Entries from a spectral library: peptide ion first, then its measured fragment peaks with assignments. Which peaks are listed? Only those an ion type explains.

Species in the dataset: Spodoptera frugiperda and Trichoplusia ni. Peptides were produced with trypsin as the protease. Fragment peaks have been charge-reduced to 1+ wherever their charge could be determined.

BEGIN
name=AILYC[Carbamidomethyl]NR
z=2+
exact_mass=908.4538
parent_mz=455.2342
# MZ	abundance	ion
112.087	4	immonium R-NH3
133.043	7	immonium C(cam)
136.076	41	immonium Y
157.134	100	a2
158.092	6	y1-NH3
175.119	33	y1
185.129	36	b2
249.160	12	internal LY-CO
272.135	7	y2-NH3
277.155	4	internal LY
289.162	5	y2
298.211	3	b3
324.099	3	internal YC[Carbamidomethyl]
432.166	9	y3-NH3
437.184	2	internal LYC[Carbamidomethyl]
449.192	30	y3
595.227	6	y4-NH3
612.255	63	y4
708.310	6	y5-NH3
725.339	86	y5
END
How sure: 95%

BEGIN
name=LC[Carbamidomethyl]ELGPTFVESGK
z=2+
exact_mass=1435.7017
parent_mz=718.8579
# MZ	abundance	ion
120.081	12	immonium F
127.087	3	internal GP-CO
129.102	17	y1-H2O
130.087	6	y1-NH3
133.043	22	immonium C(cam)
147.113	13	y1
155.082	4	internal GP
171.113	5	internal LG
181.097	6	internal PT-H2O
186.124	6	y2-H2O
199.108	8	internal PT
204.135	13	y2
215.139	6	internal EL-CO
219.149	4	internal FV-CO
221.128	3	internal TF-CO
225.123	3	internal EL-H2O
229.119	3	internal VE
231.114	3	internal TF-H2O
238.119	11	internal GPT-H2O
243.134	5	internal EL
246.127	29	a2
247.144	5	internal FV
249.124	3	internal TF
256.129	10	internal GPT
262.085	20	internal C[Carbamidomethyl]E-CO
274.122	96	b2
290.080	61	internal C[Carbamidomethyl]E
291.166	41	y3
328.168	11	internal PTF-H2O
346.176	11	internal PTF
375.169	4	a3
376.185	6	internal FVE
402.199	19	y4-H2O
403.162	77	b3
420.209	45	y4
460.185	7	internal C[Carbamidomethyl]ELG
519.278	32	y5
574.288	8	internal PTFVE
661.317	3	internal PTFVES
666.346	24	y6
767.393	8	y7
846.434	5	y8-H2O
864.446	57	y8
903.455	9	y9-H2O
921.468	100	y9
1034.552	40	y10
1145.587	10	y11-H2O
1163.595	26	y11
1305.616	3	y12-H2O
1323.618	3	y12
END
How sure: 99%